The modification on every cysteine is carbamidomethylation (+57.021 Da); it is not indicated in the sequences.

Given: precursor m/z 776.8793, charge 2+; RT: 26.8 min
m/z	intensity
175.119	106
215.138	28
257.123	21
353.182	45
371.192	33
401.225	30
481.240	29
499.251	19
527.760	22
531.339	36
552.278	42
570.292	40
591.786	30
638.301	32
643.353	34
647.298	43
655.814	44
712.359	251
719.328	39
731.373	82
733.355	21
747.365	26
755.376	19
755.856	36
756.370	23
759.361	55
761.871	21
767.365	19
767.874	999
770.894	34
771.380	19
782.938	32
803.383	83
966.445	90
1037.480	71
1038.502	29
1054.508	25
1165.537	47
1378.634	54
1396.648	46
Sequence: ELQQAYCELSRR, 0.99
Precursor error: -1.5 ppm; Explained intensity: 81%; Order taken from the database: C7-E8, L9-R11
Annotated peaks: parent-H2O++ = 767.874, y11++ = 712.359, y1 = 175.119, y7-NH3 = 966.445, y6-NH3 = 803.383, y8-NH3 = 1037.480, b11 = 1378.634, y9-NH3 = 1165.537, b3-H2O = 353.182, y10++ = 655.814, y10-NH3++ = 647.298, b5-H2O = 552.278, b5 = 570.292, y4 = 531.339, y5-NH3 = 643.353, b3 = 371.192, y9++ = 591.786, y3-NH3 = 401.225, b4-H2O = 481.240, a2 = 215.138, y8 = 1054.508, y8++ = 527.760, b6 = 733.355, int QQ = 257.123, b4 = 499.251

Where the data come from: Conditions of this sample: run type: standard. Fragmentation type: HCD. No biological sample was used; the peptides were synthesised.